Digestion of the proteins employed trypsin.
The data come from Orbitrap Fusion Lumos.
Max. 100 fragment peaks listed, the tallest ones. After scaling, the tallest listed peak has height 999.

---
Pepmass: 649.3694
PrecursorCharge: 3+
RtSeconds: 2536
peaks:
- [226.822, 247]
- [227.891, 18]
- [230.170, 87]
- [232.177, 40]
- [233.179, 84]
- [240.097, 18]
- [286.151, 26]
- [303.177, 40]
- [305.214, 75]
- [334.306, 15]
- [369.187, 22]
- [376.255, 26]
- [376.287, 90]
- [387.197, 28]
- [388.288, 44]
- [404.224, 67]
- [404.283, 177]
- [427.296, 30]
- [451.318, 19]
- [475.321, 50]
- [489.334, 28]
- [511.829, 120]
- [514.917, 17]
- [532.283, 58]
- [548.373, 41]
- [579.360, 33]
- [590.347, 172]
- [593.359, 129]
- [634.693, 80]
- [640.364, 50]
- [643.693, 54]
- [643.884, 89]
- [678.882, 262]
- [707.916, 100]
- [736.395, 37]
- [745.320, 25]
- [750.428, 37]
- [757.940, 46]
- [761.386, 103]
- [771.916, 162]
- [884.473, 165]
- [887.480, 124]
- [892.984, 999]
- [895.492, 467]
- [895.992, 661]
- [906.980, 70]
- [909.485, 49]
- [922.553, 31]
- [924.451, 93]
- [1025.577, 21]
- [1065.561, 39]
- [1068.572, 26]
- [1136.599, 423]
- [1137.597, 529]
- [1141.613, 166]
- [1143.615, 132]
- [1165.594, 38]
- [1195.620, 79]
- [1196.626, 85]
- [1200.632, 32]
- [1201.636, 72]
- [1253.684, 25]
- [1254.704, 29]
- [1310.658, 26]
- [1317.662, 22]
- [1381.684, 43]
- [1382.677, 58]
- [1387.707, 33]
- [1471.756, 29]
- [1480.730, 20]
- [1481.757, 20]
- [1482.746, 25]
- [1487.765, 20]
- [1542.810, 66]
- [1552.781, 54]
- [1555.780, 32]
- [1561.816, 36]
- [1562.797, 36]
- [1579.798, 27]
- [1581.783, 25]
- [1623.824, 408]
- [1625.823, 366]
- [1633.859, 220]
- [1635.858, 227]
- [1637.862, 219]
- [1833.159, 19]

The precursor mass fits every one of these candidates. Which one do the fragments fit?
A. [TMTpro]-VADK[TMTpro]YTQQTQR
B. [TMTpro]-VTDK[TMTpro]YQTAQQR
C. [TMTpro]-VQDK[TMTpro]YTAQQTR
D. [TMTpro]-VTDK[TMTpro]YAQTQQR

A
Matched ions (b and y): 16 for A, 4 for B, 6 for C and 7 for D.

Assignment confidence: confident
Fragment matches: 303.18: y2+ | 404.22: y3+ | 532.28: y4+ | 761.39: y6+ | 924.45: y7+ | 678.88: y8++ | 736.40: y9++ | 1542.81: y10+ | 771.92: y10++ | 404.28: b1+ | 475.32: b2+ | 590.35: b3+ | 511.83: b4++ | 593.36: b5++ | 643.88: b6++ | 707.92: b7++ | 286.15: y2-NH3+ | 387.20: y3-NH3+ | 376.29: a1+ | 643.69: precursor-NH3+++ | 305.21: cleaved tag